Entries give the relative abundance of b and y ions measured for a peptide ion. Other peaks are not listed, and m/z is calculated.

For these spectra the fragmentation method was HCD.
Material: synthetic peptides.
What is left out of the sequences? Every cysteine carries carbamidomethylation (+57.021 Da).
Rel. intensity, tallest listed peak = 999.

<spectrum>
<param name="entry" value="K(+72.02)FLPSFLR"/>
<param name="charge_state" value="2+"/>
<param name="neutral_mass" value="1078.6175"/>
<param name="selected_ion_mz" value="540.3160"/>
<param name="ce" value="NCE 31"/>
<peak_mz>175.119 288.203 310.182 348.192 366.724 435.271 461.276 522.303 558.329 619.356 732.440 879.509</peak_mz>
<abundance>130 33 86 296 21 37 179 103 4 999 559 145</abundance>
<ann>"y1" "y2" "y5++" "b2" "y6++" "y3" "b3" "y4" "b4" "y5" "y6" "y7"</ann>
</spectrum>

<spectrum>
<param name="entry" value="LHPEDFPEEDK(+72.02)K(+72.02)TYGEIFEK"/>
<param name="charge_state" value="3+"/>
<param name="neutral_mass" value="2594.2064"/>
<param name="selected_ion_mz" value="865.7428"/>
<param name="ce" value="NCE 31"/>
<peak_mz>147.113 251.150 276.155 333.179 348.203 423.224 483.222 493.745 536.308 547.743 592.273 593.803 693.861 705.315 722.372 739.341 751.375 805.373 855.896 880.417 885.435 928.944 965.436 986.483 1030.460 1094.479 1160.536 1186.599 1209.506 1409.622</peak_mz>
<abundance>675 425 396 115 47 519 17 70 259 17 138 43 67 29 280 426 19 30 69 13 532 35 32 999 17 47 33 106 141 77</abundance>
<ann>"y1" "b2" "y2" "y5++" "b3" "y3" "b8++" "y8++" "y4" "b9++" "b5" "y9++" "y10++" "b11++" "y6" "b6" "y11++" "b12++" "b13++" "y13++" "y7" "y14++" "b8" "y8" "b16++" "b9" "b18++" "y9" "b10" "b11"</ann>
</spectrum>

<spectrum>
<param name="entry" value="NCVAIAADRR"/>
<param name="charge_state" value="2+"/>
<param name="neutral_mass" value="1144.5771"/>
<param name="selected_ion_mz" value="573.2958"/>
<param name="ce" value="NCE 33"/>
<peak_mz>175.119 275.081 331.220 374.149 386.725 436.259 445.186 516.274 588.321 701.405 772.442 815.372 871.511 971.473</peak_mz>
<abundance>999 824 835 382 86 91 400 147 136 107 245 105 96 133</abundance>
<ann>"y1" "b2" "y2" "b3" "y7++" "y8++" "b4" "y9++" "y5" "y6" "y7" "b8" "y8" "b9"</ann>
</spectrum>

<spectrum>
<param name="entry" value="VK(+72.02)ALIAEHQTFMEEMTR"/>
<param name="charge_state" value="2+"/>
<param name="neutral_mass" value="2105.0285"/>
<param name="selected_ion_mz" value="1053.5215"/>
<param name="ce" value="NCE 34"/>
<peak_mz>175.119 276.167 300.192 371.229 407.207 484.313 536.250 1044.449</peak_mz>
<abundance>799 133 445 999 263 325 797 142</abundance>
<ann>"y1" "y2" "b2" "b3" "y3" "b4" "y4" "y8"</ann>
</spectrum>

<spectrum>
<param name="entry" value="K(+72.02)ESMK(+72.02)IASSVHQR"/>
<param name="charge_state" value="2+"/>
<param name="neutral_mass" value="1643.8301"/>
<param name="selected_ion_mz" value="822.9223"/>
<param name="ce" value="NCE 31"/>
<peak_mz>175.119 303.178 330.166 417.198 431.223 440.236 539.305 548.238 549.307 626.337 658.343 713.369 748.355 784.406 861.439 897.490 1097.606 1106.540 1228.647 1315.679</peak_mz>
<abundance>921 113 578 195 85 70 75 337 47 454 194 288 73 999 127 467 287 177 268 726</abundance>
<ann>"y1" "y2" "b2" "b3" "b6++" "y3" "y4" "b4" "y9++" "y5" "y11++" "y6" "b5" "y7" "b6" "y8" "y9" "b9" "y10" "y11"</ann>
</spectrum>

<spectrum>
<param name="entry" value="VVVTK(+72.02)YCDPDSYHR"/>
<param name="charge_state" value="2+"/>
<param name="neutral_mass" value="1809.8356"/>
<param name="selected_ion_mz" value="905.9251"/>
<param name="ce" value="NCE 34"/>
<peak_mz>175.119 199.144 298.213 312.178 399.260 562.273 677.300 774.353 889.380</peak_mz>
<abundance>431 513 75 112 56 368 65 999 165</abundance>
<ann>"y1" "b2" "b3" "y2" "b4" "y4" "y5" "y6" "y7"</ann>
</spectrum>

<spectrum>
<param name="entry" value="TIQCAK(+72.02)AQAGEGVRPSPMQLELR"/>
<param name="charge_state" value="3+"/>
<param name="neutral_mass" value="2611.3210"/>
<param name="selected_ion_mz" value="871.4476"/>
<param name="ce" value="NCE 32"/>
<peak_mz>175.119 209.126 215.139 288.203 343.198 417.246 503.228 535.787 613.837 658.388 663.372 691.882 693.838 756.404 771.888 774.381 784.914 820.433 845.419 884.462 886.482 919.981 1020.039 1055.557 1070.566 1101.536 1219.612 1226.667 1287.600 1382.757</peak_mz>
<abundance>221 5 363 282 283 5 5 23 48 6 38 247 11 46 5 365 255 415 15 441 21 999 591 446 71 8 257 11 17 2</abundance>
<ann>"y1" "y3++" "b2" "y2" "b3" "y3" "b4" "y9++" "y10++" "y5" "y11++" "y12++" "b13++" "y13++" "b14++" "b6" "y14++" "y15++" "b7" "y16++" "y7" "y17++" "y18++" "y19++" "y9" "b10" "b22++" "y10" "b12" "y12"</ann>
</spectrum>

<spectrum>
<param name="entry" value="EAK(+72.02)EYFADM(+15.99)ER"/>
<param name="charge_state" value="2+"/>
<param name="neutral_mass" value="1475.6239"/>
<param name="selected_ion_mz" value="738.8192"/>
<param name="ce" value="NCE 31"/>
<peak_mz>175.119 201.087 304.162 347.158 401.203 451.197 530.246 566.224 637.261 638.779 784.329 947.393 1076.435 1276.551</peak_mz>
<abundance>599 167 158 47 684 228 262 319 625 39 482 999 552 85</abundance>
<ann>"y1" "b2" "y2" "b5++" "b3" "y3" "b4" "y4" "y5" "y9++" "y6" "y7" "y8" "y9"</ann>
</spectrum>

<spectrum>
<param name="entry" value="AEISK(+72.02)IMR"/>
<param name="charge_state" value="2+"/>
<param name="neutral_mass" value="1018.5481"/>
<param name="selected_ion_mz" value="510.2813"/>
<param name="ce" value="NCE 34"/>
<peak_mz>175.119 201.087 306.159 310.183 314.171 353.699 401.203 410.241 419.243 601.319 619.360 706.392 819.476 948.518</peak_mz>
<abundance>248 368 122 18 24 27 46 23 167 6 186 999 682 46</abundance>
<ann>"y1" "b2" "y2" "y4++" "b3" "y5++" "b4" "y6++" "y3" "b5" "y4" "y5" "y6" "y7"</ann>
</spectrum>

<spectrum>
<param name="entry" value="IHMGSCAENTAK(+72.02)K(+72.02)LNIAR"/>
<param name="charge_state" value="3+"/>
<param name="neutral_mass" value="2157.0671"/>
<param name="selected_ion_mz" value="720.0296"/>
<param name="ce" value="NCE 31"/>
<peak_mz>175.119 180.124 246.156 251.150 263.626 343.641 359.240 382.191 393.745 443.681 473.283 493.803 526.244 529.322 579.846 586.367 586.745 636.867 686.803 786.483 888.949 900.424 986.599 1057.636 1158.684 1272.727 1401.770</peak_mz>
<abundance>901 40 472 448 16 58 337 209 31 210 830 203 82 20 13 898 7 9 41 964 81 21 999 461 134 137 7</abundance>
<ann>"y1" "y3++" "y2" "b2" "b5++" "b6++" "y3" "b3" "y6++" "b8++" "y4" "y7++" "b5" "y8++" "y9++" "y5" "b11++" "y10++" "b12++" "y6" "y15++" "b15++" "y7" "y8" "y9" "y10" "y11"</ann>
</spectrum>

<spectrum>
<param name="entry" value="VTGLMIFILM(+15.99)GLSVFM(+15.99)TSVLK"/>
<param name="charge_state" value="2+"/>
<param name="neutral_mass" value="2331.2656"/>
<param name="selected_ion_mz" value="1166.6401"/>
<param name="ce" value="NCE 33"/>
<peak_mz>147.113 201.123 258.145 260.197 371.229 502.269 615.353 785.933 1027.549 1192.647 1392.763 1570.858</peak_mz>
<abundance>79 45 23 30 18 17 69 31 227 23 53 999</abundance>
<ann>"y1" "b2" "b3" "y2" "b4" "b5" "b6" "y14++" "y9" "b11" "b13" "y14"</ann>
</spectrum>